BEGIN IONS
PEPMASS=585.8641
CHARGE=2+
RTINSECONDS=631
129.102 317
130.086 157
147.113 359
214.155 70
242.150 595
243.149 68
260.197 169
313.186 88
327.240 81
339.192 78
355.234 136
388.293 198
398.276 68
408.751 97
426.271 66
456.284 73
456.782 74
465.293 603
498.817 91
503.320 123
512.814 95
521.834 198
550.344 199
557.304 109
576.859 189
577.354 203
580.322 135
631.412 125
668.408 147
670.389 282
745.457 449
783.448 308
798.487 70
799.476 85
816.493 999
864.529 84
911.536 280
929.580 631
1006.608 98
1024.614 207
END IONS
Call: AGILANKDKIK [0.99]
Elemental formula: C52H95N15O15
Calculated mass: 1169.7132 Da
Matched intensity: 85%
Backbone bonds with an ion: 10 of 10
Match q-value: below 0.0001
Taxon: Akkermansia muciniphila
Order not fixed by the main ion series: none
Marked peaks: 129.102 is y1-H2O, 130.086 is y1-NH3, 147.113 is y1, 214.155 is a3, 242.150 is b3, 260.197 is y2, 327.240 is a4, 355.234 is b4, 388.293 is y3, 398.276 is a5, 408.751 is y7++, 426.271 is b5, 456.284 is y8-H2O++, 456.782 is y8-NH3++, 465.293 is y8++, 503.320 is y4, 512.814 is b10++, 521.834 is y9++, 550.344 is y10++, 576.859 is precursor-H2O++, 577.354 is precursor-NH3++, 631.412 is y5, 668.408 is b7, 745.457 is y6, 798.487 is y7-H2O, 799.476 is y7-NH3, 816.493 is y7, 911.536 is b9, 929.580 is y8, 1006.608 is b10-H2O, 1024.614 is b10

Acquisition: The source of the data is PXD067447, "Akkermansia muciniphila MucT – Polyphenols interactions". The sample was sourced from Akkermansia muciniphila ATCC BAA-835. Conditions of this sample: strain: MucT (ATCC BAA-835); material: cells; medium: basal medium; treatment: vehicle control; time: 21 h. The peptides result from digestion with trypsin. Instrument: Orbitrap Exploris 480 (fragmentation by HCD).